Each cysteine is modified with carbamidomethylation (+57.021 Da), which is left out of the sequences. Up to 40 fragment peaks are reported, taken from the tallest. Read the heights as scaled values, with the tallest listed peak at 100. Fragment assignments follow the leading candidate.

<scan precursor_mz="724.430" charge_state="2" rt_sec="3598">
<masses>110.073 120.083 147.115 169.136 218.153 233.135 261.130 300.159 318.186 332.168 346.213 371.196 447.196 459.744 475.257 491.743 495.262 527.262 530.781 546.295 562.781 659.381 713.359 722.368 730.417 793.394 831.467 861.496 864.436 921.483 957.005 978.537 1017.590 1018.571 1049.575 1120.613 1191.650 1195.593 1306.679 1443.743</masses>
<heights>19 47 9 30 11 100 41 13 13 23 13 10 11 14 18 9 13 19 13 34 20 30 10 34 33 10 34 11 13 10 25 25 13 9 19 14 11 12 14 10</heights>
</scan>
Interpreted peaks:
ion	m/z
immonium F	120.08
y1	147.12
b3	318.19
y9	861.50
y11	1017.59
Matches: {"IGFIGVGVMGASIVK": "good, 90%"}
Molecular formula: C67H114N16O17S; Bonds covered: 4 of 14; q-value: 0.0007

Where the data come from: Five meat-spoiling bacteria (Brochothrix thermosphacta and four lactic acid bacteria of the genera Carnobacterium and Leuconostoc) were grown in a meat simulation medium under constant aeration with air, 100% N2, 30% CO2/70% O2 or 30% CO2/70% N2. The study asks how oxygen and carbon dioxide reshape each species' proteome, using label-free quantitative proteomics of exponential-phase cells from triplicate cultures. Sample details: material: bacterial cells; medium: meat simulation medium; time: exponential growth phase. The digest was prepared with trypsin. Data were collected with HCD fragmentation on Q Exactive HF-X.